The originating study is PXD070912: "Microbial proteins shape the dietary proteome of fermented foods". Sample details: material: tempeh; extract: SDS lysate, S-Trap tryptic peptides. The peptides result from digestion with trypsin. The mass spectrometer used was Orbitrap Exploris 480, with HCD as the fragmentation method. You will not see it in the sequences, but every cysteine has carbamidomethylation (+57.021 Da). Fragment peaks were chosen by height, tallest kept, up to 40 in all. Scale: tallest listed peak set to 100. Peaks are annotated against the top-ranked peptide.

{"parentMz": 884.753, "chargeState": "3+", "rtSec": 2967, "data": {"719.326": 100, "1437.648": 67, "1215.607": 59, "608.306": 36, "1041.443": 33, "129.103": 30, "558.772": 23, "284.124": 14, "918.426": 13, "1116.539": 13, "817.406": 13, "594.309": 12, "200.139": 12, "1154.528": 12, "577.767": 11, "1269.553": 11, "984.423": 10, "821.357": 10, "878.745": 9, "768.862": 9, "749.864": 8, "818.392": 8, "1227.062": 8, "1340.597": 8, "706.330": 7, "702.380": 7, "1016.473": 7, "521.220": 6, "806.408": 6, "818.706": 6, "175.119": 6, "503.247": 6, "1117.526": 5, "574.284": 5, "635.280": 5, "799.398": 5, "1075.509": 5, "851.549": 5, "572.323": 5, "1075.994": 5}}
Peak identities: y1 +R = 175.119; y5 = 706.330; y6 +D = 821.357; y7 +Y = 984.423; y8 +G = 1041.443; y8++ = 521.220; y9 +L = 1154.528; y9++ = 577.767; y10 +D = 1269.553; y10++ = 635.280; y11 +A = 1340.597; y12 +P = 1437.648; y12++ = 719.326; y13++ +V = 768.862; y16++ +PMA = 918.426; y19++ +AKD = 1075.509; y22++ +TSD = 1227.062; b2 +AK = 200.139; b5 +TSD = 503.247; b6 +A = 574.284; b7 +K = 702.380; b8 +D = 817.406; b11 +PMA = 1116.539; b11++ = 558.772; b12 +V = 1215.607; b12++ = 608.306; b15++ +PAD = 749.864; b16++ +L = 806.408; b8-H2O = 799.398; p-H2O+++ = 878.745; internal PAD = 284.124
Match: AKTSDAKDPMAVPADLGYDENCKR
P(correct): 99%
Modifications: only the fixed ones
Chemical formula: C110H178N32O40S2
Backbone bonds with an ion: 15 of 23